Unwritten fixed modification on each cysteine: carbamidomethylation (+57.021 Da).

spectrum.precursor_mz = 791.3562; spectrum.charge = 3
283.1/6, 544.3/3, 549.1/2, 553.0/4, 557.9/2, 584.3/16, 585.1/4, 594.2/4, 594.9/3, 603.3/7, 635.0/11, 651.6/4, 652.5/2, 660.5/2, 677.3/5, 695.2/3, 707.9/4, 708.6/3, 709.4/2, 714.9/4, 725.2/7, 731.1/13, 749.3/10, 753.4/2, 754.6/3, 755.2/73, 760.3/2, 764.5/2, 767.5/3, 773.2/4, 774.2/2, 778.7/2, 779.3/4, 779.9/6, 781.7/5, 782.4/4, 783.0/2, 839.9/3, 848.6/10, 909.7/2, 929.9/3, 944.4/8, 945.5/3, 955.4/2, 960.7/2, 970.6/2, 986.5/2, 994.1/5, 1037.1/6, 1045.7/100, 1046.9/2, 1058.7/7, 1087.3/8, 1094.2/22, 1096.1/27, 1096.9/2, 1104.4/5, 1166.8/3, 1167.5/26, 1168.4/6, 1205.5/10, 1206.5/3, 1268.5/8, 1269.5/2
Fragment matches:
* 283.1 = y2
* 584.3 = y10^2+
* 603.3 = b11^2+
* 635.0 = y11^2+
* 677.3 = b6
* 714.9 = y12^2+
* 731.1 = b20^3+
* 753.4 = y6
* 848.6 = y15^2+
* 929.9 = y16^2+
* 944.4 = b9
* 945.5 = b9 M+1
* 955.4 = y8
* 994.1 = y17^2+
* 1045.7 = b19^2+
* 1094.2 = y19^2+
* 1096.1 = b20^2+
* 1104.4 = b10
* 1167.5 = y10
* 1168.4 = y10 M+1
* 1205.5 = b11
* 1206.5 = b11 M+1
* 1268.5 = y11
* 1269.5 = y11 M+1
Likeliest peptide: ANAEKYPGLCTPDDSYHGITY
Chance of being right: 99%
Theoretical neutral mass: 2371.0427 Da
Precursor mass error: +1.7 ppm
Explained intensity: 59%
Cleavages seen: 11 of 20
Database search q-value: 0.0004
Protein: Methionine gamma-lyase (mdeA_1, A0A136WFP8)
Position in protein: 231-251
Organism: Anaerotignum neopropionicum
Peptide ends: one end was not made by the enzyme
Order not fixed by the main ion series: A1-N2, A3-E4, P7-L9, P12-D13, D14-S15, Y16-I19

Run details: Species in the dataset: Acetobacterium wieringae and Anaerotignum neopropionicum DSM 3847. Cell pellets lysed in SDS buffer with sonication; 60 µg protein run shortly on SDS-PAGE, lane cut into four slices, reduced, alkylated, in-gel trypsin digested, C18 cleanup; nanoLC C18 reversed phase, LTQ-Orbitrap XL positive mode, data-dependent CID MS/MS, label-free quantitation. The sample: strain: Acetobacterium wieringae strain JM + Anaerotignum neopropionicum DSM 3847; material: cell pellet; treatment: carbon monoxide with 20 mM acetate; medium: basal medium with 1 mM formate, 0.1 g/L yeast extract, 20 mM acetate, CO/N2/CO2 (50:30:20) headspace; time: day 15; extract: SDS lysate, in-gel trypsin digest; fraction: gel slice 1. The proteins underwent trypsin digestion. Fragmentation type: CID. Fragment tolerance: 0.5 m/z.